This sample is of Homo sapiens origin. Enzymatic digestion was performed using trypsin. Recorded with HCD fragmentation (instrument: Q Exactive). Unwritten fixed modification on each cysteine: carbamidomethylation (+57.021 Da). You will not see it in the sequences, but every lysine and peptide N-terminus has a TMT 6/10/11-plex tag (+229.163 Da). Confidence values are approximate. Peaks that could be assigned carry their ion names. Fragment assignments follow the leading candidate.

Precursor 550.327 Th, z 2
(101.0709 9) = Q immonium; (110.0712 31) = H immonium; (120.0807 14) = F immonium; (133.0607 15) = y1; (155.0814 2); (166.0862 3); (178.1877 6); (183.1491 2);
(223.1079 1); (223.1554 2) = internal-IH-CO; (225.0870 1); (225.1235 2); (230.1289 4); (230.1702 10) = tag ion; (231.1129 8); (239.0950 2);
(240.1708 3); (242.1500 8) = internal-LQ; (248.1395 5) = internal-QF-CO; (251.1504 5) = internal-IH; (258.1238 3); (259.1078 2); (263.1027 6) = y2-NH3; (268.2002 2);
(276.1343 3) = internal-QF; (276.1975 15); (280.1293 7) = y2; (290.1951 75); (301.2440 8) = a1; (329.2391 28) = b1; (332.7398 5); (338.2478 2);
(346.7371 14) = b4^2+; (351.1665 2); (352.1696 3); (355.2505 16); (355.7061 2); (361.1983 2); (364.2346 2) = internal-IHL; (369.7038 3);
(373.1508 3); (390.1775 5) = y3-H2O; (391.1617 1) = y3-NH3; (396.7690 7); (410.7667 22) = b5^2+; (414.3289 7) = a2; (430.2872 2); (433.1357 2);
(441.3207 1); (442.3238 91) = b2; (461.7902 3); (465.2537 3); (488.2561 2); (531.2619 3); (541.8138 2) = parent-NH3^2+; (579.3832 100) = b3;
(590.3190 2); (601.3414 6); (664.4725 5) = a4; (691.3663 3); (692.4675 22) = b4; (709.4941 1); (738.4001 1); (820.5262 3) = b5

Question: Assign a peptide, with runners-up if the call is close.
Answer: {"VIHLQFN": "98%"}

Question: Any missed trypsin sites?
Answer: Count: 0.

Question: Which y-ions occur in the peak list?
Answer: y1 and y2.

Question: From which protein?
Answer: Mimecan (OGN, P20774), residues 238 to 244.

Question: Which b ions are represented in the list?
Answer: b1, b2, b3, b4 and b5.